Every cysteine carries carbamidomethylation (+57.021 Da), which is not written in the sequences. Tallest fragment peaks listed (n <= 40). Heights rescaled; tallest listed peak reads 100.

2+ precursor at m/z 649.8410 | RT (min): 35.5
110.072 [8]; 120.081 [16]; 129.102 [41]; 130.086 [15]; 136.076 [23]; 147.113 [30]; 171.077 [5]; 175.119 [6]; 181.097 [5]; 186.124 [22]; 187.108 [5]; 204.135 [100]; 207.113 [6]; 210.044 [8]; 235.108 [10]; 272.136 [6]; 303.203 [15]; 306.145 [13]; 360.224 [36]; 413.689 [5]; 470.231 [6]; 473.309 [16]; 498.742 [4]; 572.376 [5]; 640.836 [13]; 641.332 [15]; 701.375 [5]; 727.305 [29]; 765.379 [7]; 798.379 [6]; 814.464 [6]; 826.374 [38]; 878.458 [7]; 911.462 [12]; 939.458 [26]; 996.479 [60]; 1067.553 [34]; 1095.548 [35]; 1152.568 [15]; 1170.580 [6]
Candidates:
  RDYYEVLGVGK, 99%
Modifications: none
Elemental formula: C59H91N15O18
Monoisotopic mass: 1297.6667 Da
Error: +0.6 ppm
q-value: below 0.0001
From protein: Chaperone protein DnaJ (dnaJ, Q0K758)
Species: Cupriavidus necator
Fragment matches:
- y1-18, 129.102
- y1-17, 130.086
- imm(Y), 136.076
- y1, 147.113
- y2-18, 186.124
- y2-17, 187.108
- y2, 204.135
- b2, 272.136
- y3, 303.203
- y4, 360.224
- b6(2+), 413.689
- b7(2+), 470.231
- y5, 473.309
- b8(2+), 498.742
- y6, 572.376
- parent-18(2+), 640.836
- parent-17(2+), 641.332
- b5, 727.305
- a6, 798.379
- b6, 826.374
- a7, 911.462
- b7, 939.458
- b8, 996.479
- a9, 1067.553
- b9, 1095.548
- b10, 1152.568

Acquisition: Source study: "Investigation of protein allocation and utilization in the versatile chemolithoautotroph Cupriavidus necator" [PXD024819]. Sample origin: Cupriavidus necator H16. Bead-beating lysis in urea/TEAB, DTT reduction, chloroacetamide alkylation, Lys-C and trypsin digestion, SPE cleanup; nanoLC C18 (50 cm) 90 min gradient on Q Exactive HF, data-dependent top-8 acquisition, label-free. Proteins were subjected to digestion with trypsin. Measured on Q Exactive HF (HCD).